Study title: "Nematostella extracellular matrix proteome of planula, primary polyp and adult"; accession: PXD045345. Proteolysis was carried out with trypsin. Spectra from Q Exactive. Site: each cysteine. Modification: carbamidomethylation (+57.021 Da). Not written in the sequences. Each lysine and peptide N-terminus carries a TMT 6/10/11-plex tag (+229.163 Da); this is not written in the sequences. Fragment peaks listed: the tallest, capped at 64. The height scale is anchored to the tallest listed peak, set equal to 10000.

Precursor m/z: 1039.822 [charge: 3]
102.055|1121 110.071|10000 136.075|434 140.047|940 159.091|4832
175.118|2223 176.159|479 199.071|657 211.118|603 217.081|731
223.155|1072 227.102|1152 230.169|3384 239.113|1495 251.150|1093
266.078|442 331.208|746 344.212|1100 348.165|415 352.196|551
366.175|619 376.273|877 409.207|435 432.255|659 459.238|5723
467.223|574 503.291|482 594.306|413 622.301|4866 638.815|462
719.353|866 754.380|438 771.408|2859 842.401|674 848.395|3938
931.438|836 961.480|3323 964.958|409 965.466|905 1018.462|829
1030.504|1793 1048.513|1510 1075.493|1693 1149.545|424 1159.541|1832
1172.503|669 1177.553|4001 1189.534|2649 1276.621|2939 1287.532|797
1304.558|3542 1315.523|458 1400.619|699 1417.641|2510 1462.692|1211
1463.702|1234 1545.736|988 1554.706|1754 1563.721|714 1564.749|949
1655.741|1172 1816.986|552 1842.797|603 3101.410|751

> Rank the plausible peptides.
NDYPELSEVWTHLDNGSCPGNATGVR
Est. probability: 99%

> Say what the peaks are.
175.118 y1; 331.208 y3; 432.255 y4; 503.291 y5; 771.408 y8; 931.438 y9; 1018.462 y10; 1075.493 y11; 1189.534 y12; 1304.558 y13; 1417.641 y14; 1554.706 y15; 1655.741 y16; 344.212 b1; 459.238 b2; 622.301 b3; 719.353 b4; 848.395 b5; 961.480 b6; 1048.513 b7; 1177.553 b8; 1276.621 b9; 1462.692 b10; 964.958 b14++; 754.380 y8-NH3; 1172.503 y12-NH3; 1287.532 y13-NH3; 1400.619 y14-NH3; 1030.504 b7-H2O; 1159.541 b8-H2O; 1545.736 b11-H2O; 594.306 a3; 199.071 internal-SE-H2O; 211.118 internal-TH-CO; 217.081 internal-SE; 223.155 internal-HL-CO; 227.102 internal-PE; 239.113 internal-TH; 251.150 internal-HL; 352.196 internal-THL; 366.175 internal-HLD; 467.223 internal-THLD; 102.055 immonium E; 110.071 immonium H; 136.075 immonium Y; 159.091 immonium W; 230.169 intact tag; 965.466 b14++ M+1; 1463.702 b10 M+1

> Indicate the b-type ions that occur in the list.
b1, b2, b3, b4, b5, b6, b7, b8, b9, b10 and b14.

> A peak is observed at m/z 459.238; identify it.
The ion at m/z 459.238 is b2, corresponding to the first 2 residues (ND), charge 1+.

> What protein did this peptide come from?
Suppressor of Ty 6 homolog (NEMVEDRAFT_v1g192816, A7SRR7), residues 1052 to 1077.

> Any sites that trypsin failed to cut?
Missed sites: 0.